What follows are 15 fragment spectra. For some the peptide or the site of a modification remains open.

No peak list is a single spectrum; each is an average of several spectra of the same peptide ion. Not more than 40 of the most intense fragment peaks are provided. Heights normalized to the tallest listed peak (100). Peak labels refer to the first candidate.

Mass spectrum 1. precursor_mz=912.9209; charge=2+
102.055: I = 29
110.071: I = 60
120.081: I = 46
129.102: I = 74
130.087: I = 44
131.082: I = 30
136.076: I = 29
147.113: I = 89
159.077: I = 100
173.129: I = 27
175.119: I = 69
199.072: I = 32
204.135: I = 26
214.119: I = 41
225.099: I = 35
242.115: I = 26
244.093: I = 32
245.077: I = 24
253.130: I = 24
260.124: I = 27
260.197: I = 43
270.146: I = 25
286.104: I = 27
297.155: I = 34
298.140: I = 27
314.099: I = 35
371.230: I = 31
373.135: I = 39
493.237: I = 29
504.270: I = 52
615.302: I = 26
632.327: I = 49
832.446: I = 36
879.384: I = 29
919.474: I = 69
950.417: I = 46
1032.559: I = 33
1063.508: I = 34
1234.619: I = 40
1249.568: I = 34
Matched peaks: y1 at 147.113 | y2 at 260.197 | y4 at 504.270 | y5 at 632.327 | y7 at 832.446 | y8 at 919.474 | y9 at 1032.559 | y11 at 1234.619 | b2 at 159.077 | b3 at 260.124 | y1-H2O at 129.102 | y1-NH3 at 130.087 | y3-H2O at 371.230 | y5-NH3 at 615.302 | b3-H2O at 242.115 | a2 at 131.082 | QD internal at 244.093 | DE internal at 245.077 | QDE internal at 373.135 | immonium E at 102.055
Call: TGTN(+0.98)SESDLSSIQDEIK
Estimated confidence: 99%
Modifications: deamidation on N4
Explained intensity: 56%
Bonds covered: 10 of 16
Species: Escherichia coli

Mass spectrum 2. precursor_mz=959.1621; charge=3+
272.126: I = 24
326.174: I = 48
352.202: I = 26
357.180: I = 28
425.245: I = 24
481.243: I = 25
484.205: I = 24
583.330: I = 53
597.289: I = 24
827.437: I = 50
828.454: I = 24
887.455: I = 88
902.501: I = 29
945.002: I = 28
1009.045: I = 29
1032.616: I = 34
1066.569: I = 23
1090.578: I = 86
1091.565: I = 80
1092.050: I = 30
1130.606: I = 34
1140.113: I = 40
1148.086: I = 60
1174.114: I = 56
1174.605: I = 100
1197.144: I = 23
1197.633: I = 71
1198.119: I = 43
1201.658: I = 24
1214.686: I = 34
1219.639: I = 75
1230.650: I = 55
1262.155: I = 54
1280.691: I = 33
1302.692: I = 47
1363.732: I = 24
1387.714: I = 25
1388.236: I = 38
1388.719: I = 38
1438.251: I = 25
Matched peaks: y10 at 1130.606 | y11 at 1201.658 | y17 2+ at 945.002 | y21 2+ at 1174.114 | y22 2+ at 1230.650 | y26 2+ at 1387.714 | parent 2+ at 1438.251 | y21 2+ 13C at 1174.605 | y26 2+ 13C at 1388.236 | y26 2+ 13C2 at 1388.719
Call: TGGTVISEEIGMELEKATLEDLGQAKR
Estimated confidence: 60%

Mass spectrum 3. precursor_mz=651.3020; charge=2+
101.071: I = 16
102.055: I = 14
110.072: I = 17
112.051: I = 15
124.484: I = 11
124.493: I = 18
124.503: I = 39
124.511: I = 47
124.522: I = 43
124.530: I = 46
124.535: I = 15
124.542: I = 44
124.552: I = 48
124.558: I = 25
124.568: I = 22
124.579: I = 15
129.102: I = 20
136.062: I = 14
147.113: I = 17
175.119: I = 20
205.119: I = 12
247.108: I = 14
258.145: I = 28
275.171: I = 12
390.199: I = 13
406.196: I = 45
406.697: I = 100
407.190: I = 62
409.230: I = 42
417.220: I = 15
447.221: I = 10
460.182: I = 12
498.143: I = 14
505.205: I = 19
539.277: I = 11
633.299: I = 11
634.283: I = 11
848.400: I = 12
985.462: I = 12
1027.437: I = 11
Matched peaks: y1 at 147.113 | y2 at 275.171 | y3 at 390.199 | y7 at 848.400 | y8 at 985.462 | b9 at 1027.437 | y1-H2O at 129.102 | y2-NH3 at 258.145 | immonium Q at 101.071 | immonium E at 102.055 | immonium H at 110.072
Call: STQHSEEIDQK
Estimated confidence: 90%
Modifications: none
Explained intensity: 18%
Bonds covered: 5 of 10
Species: Escherichia coli

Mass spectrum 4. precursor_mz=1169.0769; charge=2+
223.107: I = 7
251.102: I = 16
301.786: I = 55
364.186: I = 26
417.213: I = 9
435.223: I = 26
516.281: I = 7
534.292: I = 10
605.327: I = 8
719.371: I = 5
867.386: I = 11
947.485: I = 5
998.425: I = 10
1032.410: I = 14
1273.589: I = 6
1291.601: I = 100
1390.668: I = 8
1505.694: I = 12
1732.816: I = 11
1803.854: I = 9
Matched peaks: y8 at 867.386 | y9 at 998.425 | y12 at 1291.601 | y13 at 1390.668 | y14 at 1505.694 | y17 at 1732.816 | y18 at 1803.854 | b2 at 251.102 | b3 at 364.186 | b4 at 435.223 | b5 at 534.292 | b6 at 605.327 | b8 at 719.371 | b10 at 947.485 | y12-H2O at 1273.589 | b4-H2O at 417.213 | b5-H2O at 516.281 | a2 at 223.107
Call: SYLAVAGGIDVPPVMGSC(+57.02)STDLK
Estimated confidence: 99%
Modifications: carbamidomethylation on C18
Explained intensity: 81%
Bonds covered: 11 of 22
Species: Escherichia coli

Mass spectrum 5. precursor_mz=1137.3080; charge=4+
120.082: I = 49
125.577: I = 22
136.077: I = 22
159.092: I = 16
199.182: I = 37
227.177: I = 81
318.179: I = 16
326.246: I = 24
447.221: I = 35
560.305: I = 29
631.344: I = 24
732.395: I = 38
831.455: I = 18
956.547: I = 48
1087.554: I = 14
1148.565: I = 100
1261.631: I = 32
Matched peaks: y3 at 318.179 | y4 at 447.221 | y5 at 560.305 | y6 at 631.344 | y7 at 732.395 | y8 at 831.455 | y11 at 1148.565 | y12 at 1261.631 | b11 at 1087.554 | LI-CO internal at 199.182 | LI internal at 227.177 | immonium F at 120.082 | immonium Y at 136.077
Call: SVIGNSEMVAVTYEGFTTDLSVGN(+0.98)TVLVDDGLIGMEVTAIEGNK
Estimated confidence: 50%
Other possibilities: SVIGN(+0.98)SEMVAVTYEGFTTDLSVGNTVLVDDGLIGMEVTAIEGNK, 10%
Positional isomers that this scan does not fully resolve.

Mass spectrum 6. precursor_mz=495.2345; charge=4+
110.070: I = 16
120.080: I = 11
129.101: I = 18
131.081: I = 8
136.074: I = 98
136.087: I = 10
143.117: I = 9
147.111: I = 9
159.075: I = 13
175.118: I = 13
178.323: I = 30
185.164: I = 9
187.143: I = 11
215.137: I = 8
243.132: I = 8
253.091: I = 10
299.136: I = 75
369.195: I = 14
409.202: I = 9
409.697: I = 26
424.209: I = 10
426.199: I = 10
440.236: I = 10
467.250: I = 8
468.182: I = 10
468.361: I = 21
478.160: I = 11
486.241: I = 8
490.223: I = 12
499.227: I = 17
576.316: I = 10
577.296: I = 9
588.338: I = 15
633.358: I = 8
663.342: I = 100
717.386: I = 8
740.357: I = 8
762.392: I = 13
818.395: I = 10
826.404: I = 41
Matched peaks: y1 at 175.118 | y3 at 369.195 | y4 at 440.236 | y5 at 577.296 | y6 at 740.357 | y8 2+ at 499.227 | b2 at 159.075 | b4 at 409.202 | y7-NH3 2+ at 426.199 | y8-H2O 2+ at 490.223 | a2 at 131.081 | immonium H at 110.070 | immonium Y at 136.074
Call: TGIHNEDTIEQYHAHGR
Estimated confidence: 90%
Modifications: none
Explained intensity: 32%
Bonds covered: 8 of 16
Species: Escherichia coli

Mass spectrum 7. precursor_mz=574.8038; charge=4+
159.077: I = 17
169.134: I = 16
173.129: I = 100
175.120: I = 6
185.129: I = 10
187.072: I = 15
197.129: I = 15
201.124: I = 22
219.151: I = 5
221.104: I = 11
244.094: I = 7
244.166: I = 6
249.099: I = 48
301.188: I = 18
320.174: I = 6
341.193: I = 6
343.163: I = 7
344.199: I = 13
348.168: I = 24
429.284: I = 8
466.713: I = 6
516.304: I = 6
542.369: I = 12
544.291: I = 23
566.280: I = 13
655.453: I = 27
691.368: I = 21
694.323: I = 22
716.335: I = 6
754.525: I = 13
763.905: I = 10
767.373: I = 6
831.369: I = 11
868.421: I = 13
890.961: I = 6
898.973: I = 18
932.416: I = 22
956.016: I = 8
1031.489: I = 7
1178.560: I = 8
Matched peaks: y2 at 244.166 | y3 at 301.188 | y4 at 429.284 | y5 at 542.369 | y6 at 655.453 | y7 at 754.525 | y13 2+ at 763.905 | y16 2+ at 898.973 | b2 at 201.124 | a2 at 173.129
Call: TVDALGNVHYDDNQVILKGPK
Estimated confidence: 90%
Modifications: none
Explained intensity: 38%
Bonds covered: 9 of 20
Species: Escherichia coli

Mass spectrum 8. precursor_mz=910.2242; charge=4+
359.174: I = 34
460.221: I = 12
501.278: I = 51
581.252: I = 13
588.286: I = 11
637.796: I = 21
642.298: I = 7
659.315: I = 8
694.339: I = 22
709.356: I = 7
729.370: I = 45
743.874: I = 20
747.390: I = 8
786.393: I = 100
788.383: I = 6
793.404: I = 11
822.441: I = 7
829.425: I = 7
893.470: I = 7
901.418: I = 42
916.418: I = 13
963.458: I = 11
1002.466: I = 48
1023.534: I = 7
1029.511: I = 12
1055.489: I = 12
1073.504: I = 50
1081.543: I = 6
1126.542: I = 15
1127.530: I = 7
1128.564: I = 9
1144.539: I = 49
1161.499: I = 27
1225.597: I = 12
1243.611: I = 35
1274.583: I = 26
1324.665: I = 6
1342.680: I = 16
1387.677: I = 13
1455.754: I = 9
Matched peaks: y6 at 709.356 | y7 at 822.441 | y8 at 893.470 | b6 at 642.298 | y13-H2O 2+ at 743.874 | b18-NH3 2+ at 1002.466
Call: TDPNLTVFN(+0.98)NVVTSRPYTIEILQQALTFANEK
Estimated confidence: 25%
Other possibilities: TDPNLTVFNN(+0.98)VVTSRPYTIEILQQALTFANEK, 25%
Positional isomers that this scan does not fully resolve.

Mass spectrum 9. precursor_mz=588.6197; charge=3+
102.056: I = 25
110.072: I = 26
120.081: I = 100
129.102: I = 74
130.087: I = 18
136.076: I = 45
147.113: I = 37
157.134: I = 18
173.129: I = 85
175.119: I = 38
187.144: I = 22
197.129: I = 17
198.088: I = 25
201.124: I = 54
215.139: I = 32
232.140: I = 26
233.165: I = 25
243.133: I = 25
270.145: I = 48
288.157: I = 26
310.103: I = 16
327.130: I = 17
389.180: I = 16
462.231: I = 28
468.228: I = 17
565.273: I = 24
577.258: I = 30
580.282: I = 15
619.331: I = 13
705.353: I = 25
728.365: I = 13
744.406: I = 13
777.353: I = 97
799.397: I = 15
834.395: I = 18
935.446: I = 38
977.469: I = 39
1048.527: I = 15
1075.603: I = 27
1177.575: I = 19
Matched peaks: y1 at 175.119 | y2 at 232.140 | b2 at 215.139 | b2-H2O at 197.129 | a2 at 187.144 | immonium E at 102.056 | immonium Y at 136.076
Call: TLQEQYPN(+0.98)DTDLLGR
Estimated confidence: 60%
Other possibilities: TVSYDSYQNAFIDLK, 15%
More than one peptide fits the precursor and some of the fragments.

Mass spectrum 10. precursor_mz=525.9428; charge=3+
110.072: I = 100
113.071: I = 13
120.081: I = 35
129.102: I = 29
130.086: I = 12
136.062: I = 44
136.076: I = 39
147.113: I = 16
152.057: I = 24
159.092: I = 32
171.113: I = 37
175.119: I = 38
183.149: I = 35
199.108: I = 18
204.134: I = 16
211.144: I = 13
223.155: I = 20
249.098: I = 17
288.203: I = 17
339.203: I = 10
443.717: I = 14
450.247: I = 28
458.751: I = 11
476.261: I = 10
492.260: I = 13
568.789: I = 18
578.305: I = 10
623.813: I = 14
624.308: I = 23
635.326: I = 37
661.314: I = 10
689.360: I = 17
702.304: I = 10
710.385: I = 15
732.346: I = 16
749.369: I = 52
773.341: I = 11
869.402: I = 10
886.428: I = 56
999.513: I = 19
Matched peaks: y1 at 175.119 | y4 at 450.247 | y5 at 578.305 | y6 at 635.326 | y7 at 749.369 | y8 at 886.428 | y8 2+ at 443.717 | y9 at 999.513 | y10 2+ at 568.789 | y12 2+ at 689.360 | y13 3+ at 492.260 | b2 at 199.108 | y7-NH3 at 732.346 | y8-NH3 at 869.402 | y11-NH3 2+ at 624.308 | a2 at 171.113 | PL-CO internal at 183.149 | PL internal at 211.144 | PLQ internal at 339.203 | PLQH internal at 476.261 | immonium H at 110.072 | immonium F at 120.081
Call: TPLQHIHNGQGAFR
Estimated confidence: 99%
Modifications: none
Explained intensity: 63%
Bonds covered: 10 of 13
Species: Escherichia coli

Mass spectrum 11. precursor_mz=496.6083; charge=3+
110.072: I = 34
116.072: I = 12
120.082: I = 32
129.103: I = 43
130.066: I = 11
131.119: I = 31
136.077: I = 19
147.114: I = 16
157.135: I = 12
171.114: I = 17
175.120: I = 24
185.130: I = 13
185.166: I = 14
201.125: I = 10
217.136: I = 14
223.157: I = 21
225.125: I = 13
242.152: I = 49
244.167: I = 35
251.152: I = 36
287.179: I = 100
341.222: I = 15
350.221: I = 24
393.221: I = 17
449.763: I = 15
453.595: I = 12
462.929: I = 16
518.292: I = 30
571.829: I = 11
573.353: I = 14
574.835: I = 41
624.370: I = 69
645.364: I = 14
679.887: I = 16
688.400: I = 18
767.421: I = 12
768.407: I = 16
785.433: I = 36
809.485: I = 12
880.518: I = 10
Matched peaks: y1 at 147.114 | y2 at 244.167 | y10 2+ at 571.829 | y11 2+ at 645.364 | y12 3+ at 462.929 | y1-H2O at 129.103 | a2 at 171.114 | immonium F at 120.082
Call: TPFDVSKLNELPK
Estimated confidence: 90%
Modifications: none
Explained intensity: 19%
Bonds covered: 5 of 12
Species: Escherichia coli

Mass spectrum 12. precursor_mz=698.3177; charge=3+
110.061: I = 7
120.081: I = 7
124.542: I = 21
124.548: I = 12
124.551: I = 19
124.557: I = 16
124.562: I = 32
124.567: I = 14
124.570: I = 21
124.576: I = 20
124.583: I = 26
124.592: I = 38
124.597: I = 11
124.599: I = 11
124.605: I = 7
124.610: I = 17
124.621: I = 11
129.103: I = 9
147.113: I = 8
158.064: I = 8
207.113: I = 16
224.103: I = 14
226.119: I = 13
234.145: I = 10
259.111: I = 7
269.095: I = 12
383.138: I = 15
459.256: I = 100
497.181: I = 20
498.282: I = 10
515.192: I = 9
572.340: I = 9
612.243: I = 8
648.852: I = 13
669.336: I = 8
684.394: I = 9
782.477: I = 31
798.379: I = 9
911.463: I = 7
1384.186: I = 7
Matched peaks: y1 at 147.113 | y2 at 234.145 | y4 at 459.256 | y5 at 572.340 | y7 at 782.477 | y1-H2O at 129.103
Call: TS(+79.97)SGTIKM(+15.99)T(+79.97)NNPLIPQSK
Estimated confidence: 15%
Other possibilities: TS(+79.97)S(+79.97)GTIKM(+15.99)TNNPLIPQSK, 15%; TSS(+79.97)GTIKM(+15.99)T(+79.97)NNPLIPQSK, 10%; TS(+79.97)SGT(+79.97)IKM(+15.99)TNNPLIPQSK, 10%
Positional isomers that this scan does not fully resolve.

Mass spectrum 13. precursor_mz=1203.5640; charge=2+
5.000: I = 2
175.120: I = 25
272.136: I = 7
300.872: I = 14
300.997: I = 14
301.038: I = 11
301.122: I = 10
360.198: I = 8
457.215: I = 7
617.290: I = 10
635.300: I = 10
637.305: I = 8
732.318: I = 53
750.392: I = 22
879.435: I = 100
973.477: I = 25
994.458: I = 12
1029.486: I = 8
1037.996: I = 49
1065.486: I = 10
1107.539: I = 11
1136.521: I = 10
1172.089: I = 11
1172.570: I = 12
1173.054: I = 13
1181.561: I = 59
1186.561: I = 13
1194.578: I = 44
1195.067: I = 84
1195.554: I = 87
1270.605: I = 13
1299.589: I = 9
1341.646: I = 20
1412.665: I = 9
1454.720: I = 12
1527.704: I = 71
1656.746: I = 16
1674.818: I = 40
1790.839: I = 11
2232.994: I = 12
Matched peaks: y1 at 175.120 | y3 at 360.198 | y5 at 637.305 | y6 at 750.392 | y7 at 879.435 | y8 at 994.458 | y9 at 1107.539 | y10 at 1270.605 | y11 at 1341.646 | y12 at 1454.720 | y14 at 1674.818 | y16 2+ at 973.477 | y17 2+ at 1037.996 | b5 at 617.290 | b6 at 732.318 | b9 at 1065.486 | b10 at 1136.521 | b11 at 1299.589 | b12 at 1412.665 | b13 at 1527.704 | b14 at 1656.746 | y2-NH3 at 272.136 | y4-NH3 at 457.215 | y17-NH3 2+ at 1029.486 | parent-H2O 2+ at 1194.578 | parent-NH3 2+ at 1195.067 | parent-NH3 2+ 13C at 1195.554
Call: TTEERDGYIAYIDELYNANR
Estimated confidence: 99%
Modifications: none
Explained intensity: 80%
Bonds covered: 14 of 19

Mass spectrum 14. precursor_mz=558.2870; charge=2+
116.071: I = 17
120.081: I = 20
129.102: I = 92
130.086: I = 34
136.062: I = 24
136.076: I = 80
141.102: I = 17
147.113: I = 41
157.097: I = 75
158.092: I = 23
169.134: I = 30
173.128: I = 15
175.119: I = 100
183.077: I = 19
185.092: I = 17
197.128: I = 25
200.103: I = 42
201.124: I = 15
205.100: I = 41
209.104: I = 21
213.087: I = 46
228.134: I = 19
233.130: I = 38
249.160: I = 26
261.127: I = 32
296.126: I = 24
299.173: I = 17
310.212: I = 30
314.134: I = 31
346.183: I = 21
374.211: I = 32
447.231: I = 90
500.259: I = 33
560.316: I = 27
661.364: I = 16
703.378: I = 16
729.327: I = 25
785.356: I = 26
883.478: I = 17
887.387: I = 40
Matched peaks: y1 at 147.113 | y8 at 883.478 | y1-H2O at 129.102 | y1-NH3 at 130.086 | y2-NH3 at 201.124 | a2 at 205.100
Call: TMSAHWLAAK
Estimated confidence: 60%

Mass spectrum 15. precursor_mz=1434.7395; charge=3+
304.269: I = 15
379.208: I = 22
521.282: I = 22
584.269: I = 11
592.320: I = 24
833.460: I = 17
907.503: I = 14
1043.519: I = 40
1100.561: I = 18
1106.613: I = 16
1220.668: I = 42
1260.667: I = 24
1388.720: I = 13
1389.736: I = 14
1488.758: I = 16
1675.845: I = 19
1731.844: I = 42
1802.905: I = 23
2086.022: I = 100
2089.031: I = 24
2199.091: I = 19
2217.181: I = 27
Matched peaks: y3 at 379.208 | y5 at 521.282 | y6 at 592.320 | y8 at 833.460 | y12 at 1260.667 | y14 at 1488.758 | y17 at 1731.844 | y18 at 1802.905 | y20 at 2086.022 | y20 2+ at 1043.519 | y21 at 2199.091 | b11 at 1106.613 | b14 at 1389.736 | b22 at 2217.181 | b22-NH3 2+ at 1100.561 | PATGEQ internal at 584.269
Call: TITPATHAISIN(+0.98)PATGEQLSVLPWAGADDIENALQLAAAGFR
Estimated confidence: 75%
Other possibilities: TITPATHAISINPATGEQ(+0.98)LSVLPWAGADDIENALQLAAAGFR, 15%
Positional isomers that this scan does not fully resolve.
Species: Escherichia coli

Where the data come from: Species sampled: Escherichia coli. The data were collected using HCD fragmentation.